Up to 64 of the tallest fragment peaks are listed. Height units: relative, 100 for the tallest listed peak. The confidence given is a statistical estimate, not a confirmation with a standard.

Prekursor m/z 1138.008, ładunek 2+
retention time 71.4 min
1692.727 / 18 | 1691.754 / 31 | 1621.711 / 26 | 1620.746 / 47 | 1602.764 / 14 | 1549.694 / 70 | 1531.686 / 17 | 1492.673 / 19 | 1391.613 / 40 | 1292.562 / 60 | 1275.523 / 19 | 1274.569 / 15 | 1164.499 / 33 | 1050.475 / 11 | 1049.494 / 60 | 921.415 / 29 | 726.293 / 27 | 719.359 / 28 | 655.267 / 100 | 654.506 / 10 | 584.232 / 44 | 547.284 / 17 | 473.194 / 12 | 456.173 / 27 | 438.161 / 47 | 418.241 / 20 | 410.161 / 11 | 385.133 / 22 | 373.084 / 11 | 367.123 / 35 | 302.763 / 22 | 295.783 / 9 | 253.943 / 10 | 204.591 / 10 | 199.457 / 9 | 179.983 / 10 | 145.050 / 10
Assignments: 418.241 [y4]; 547.284 [y5]; 719.359 [y7]; 921.415 [y9]; 1049.494 [y11]; 1164.499 [y12]; 1292.562 [y13]; 1391.613 [y14]; 1492.673 [y15]; 1549.694 [y16]; 1620.746 [y17]; 1691.754 [y18]; 385.133 [b4]; 456.173 [b5]; 584.232 [b6]; 655.267 [b7]; 726.293 [b8]; 1274.569 [y13-H2O]; 1275.523 [y13-NH3]; 1531.686 [y16-H2O]; 1602.764 [y17-H2O]; 367.123 [b4-H2O]; 438.161 [b5-H2O]
Peptide: (pyro)-QADSAQAAGTVQDGASDTAESGVR (99%)
Modified residues: cyclisation to pyroglutamate on the N-terminus | Calculated monoisotopic mass: 2273.9996 Da | Share of listed intensity explained: 82% | Backbone bonds with an ion: 14 of 23 | Precursor neutral mass: 2274.001 Da | Order not shown by the fragments: Q1-S4, G14-A15, S16-D17, T18-A19, S21-R24

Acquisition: This sample is of Chlamydomonas reinhardtii origin. The study maps in vivo protease substrates of the two metacaspases (type I and type II) of the green alga Chlamydomonas reinhardtii under standard conditions and salt stress. Wild type and each metacaspase mutant were differentially labelled at protein N-termini, mixed 1:1, and N-terminal peptides enriched, giving four mixed samples (two mutants by two conditions). Proteins were cut into peptides with trypsin. Instrument: Q Exactive HF; fragmentation: HCD.